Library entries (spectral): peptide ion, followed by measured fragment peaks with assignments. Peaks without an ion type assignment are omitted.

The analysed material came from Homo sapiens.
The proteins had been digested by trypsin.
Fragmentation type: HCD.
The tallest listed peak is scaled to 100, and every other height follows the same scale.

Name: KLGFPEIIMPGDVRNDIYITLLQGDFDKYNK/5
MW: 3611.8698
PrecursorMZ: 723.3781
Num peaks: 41
101.07 9 imm(Q)
102.06 10 imm(E)
104.05 54 imm(M)
120.08 18 imm(F)
129.10 28 y_1-H2O
136.08 27 imm(Y)
187.14 11 internal IT-CO
199.18 14 internal II-CO
215.14 10 internal IT
227.10 12 internal PE
227.17 9 internal II
242.15 7 internal LQ
261.16 10 y_2
340.19 16 internal PEI
412.26 14 internal LLQG
446.27 22 b_4
453.27 7 internal PEII
552.31 13 y_4
557.76 10 y_9++
614.31 63 y_10++
667.34 8 y_5
670.85 20 y_11++
672.37 56 b_6
721.36 11 y_12++
757.45 10 a_7
785.45 100 b_7
814.41 15 y_6
862.10 69 y_22+++
898.54 81 b_8
905.78 12 y_23+++
929.43 8 y_7
939.49 8 b_17-H2O++
948.50 8 b_17++
986.45 57 y_8
1029.58 13 b_9
1096.49 9 y_9-H2O
1097.49 22 y_9-NH3
1114.51 27 y_9
1227.60 32 y_10
1441.71 9 y_12
1442.73 10 y_12 13C
ID confidence: 99%